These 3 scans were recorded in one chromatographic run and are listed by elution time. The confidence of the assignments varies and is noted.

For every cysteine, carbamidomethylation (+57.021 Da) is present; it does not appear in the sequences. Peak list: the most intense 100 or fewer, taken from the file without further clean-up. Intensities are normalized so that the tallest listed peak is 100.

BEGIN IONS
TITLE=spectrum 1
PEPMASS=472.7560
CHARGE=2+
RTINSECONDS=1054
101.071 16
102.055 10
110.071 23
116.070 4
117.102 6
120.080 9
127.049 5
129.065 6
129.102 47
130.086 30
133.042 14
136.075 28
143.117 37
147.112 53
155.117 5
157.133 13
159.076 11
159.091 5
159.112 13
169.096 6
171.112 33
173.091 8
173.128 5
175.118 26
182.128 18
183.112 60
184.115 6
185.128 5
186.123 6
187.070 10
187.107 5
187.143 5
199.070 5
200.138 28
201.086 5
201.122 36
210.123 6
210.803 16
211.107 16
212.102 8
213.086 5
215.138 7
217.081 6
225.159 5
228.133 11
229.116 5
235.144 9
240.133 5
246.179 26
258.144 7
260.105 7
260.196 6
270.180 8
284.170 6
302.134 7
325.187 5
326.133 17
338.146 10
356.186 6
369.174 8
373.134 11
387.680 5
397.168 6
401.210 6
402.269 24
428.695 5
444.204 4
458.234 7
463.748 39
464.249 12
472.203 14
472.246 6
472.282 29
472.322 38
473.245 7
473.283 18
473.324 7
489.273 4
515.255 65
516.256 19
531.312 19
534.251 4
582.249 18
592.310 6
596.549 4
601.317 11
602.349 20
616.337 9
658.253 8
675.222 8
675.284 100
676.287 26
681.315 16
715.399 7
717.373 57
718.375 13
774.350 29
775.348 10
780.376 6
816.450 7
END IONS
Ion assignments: 147.112 is y1 | 246.179 is y2 | 402.269 is y4 | 531.312 is y5 | 602.349 is y6 | 717.373 is y7 | 816.450 is y8 | 228.133 is b2 | 129.102 is y1-18 | 130.086 is y1-17 | 210.123 is b2-18 | 211.107 is b2-17 | 326.133 is b3-17 | 397.168 is b4-17 | 582.249 is b6-18 | 681.315 is b7-18 | 780.376 is b8-18 | 101.071 is a1 | 200.138 is a2 | 463.748 is precursor-18^2 | 373.134 is internal DAEG | 102.055 is imm E | 464.249 is precursor-18^2 M+1 | 718.375 is y7 M+1
Shortlist:
#1 QVDAEGVVK, probability 99%
Monoisotopic mass: 943.4975 Da | Order not fixed by the main ion series: G6-V7

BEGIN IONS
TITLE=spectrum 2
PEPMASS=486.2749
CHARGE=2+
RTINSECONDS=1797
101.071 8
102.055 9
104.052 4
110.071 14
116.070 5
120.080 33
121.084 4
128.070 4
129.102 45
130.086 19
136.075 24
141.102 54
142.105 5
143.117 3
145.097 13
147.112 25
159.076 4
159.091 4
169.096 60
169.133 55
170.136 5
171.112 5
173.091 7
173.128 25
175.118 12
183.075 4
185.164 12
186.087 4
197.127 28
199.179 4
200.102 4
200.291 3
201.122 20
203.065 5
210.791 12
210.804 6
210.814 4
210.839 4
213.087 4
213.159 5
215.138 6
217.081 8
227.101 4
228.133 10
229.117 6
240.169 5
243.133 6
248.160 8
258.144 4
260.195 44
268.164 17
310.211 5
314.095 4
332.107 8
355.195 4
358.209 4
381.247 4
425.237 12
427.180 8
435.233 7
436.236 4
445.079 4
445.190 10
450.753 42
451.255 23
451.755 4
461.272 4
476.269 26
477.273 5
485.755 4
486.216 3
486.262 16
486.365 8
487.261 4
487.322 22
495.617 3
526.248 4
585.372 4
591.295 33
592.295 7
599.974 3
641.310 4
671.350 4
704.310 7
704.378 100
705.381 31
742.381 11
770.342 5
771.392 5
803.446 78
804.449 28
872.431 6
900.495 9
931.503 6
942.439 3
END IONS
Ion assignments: 147.112 is y1 | 260.195 is y2 | 476.269 is y4 | 591.295 is y5 | 704.378 is y6 | 803.446 is y7 | 900.495 is y8 | 450.753 is y8^2 | 169.096 is b2 | 268.164 is b3 | 381.247 is b4 | 129.102 is y1-18 | 130.086 is y1-17 | 141.102 is a2 | 240.169 is a3 | 169.133 is internal PV-28 | 185.164 is internal VL-28 | 197.127 is internal PV | 201.122 is internal LD-28 | 203.065 is internal DS | 213.159 is internal VL | 215.138 is internal EL-28 | 217.081 is internal SE | 229.117 is internal LD | 243.133 is internal EL | 310.211 is internal PVL | 314.095 is internal DSE-18 | 332.107 is internal DSE | 425.237 is internal PVLD | 445.190 is internal LDSE | 641.310 is internal PVLDSE | 102.055 is imm E | 142.105 is a2 M+1 | 170.136 is internal PV-28 M+1 | 451.255 is y8^2 M+1 | 451.755 is y8^2 M+2 | 477.273 is y4 M+1 | 592.295 is y5 M+1 | 705.381 is y6 M+1 | 804.449 is y7 M+1
Shortlist:
#1 APVLDSELK, probability 98%
Monoisotopic mass: 970.5335 Da | Order not fixed by the main ion series: S6-E7

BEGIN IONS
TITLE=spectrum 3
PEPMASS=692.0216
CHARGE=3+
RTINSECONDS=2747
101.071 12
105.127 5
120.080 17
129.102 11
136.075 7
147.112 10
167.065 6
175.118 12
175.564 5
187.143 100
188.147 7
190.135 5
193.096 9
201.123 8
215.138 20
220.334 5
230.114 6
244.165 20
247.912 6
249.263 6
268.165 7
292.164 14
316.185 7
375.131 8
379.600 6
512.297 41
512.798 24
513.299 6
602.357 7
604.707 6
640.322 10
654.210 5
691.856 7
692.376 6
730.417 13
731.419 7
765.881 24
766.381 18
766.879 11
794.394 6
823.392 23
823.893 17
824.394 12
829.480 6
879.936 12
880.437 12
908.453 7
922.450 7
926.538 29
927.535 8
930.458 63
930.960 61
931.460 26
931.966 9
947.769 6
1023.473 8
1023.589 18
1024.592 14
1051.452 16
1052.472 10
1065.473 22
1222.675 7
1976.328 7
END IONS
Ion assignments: nothing assigned
Shortlist: no confident match

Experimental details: The specimen is from Actinia fragacea. Recorded for this sample: extract: SDT buffer protein extract, trypsin digest. Protein cleavage by trypsin. What were the spectra measured on? Q Exactive HF.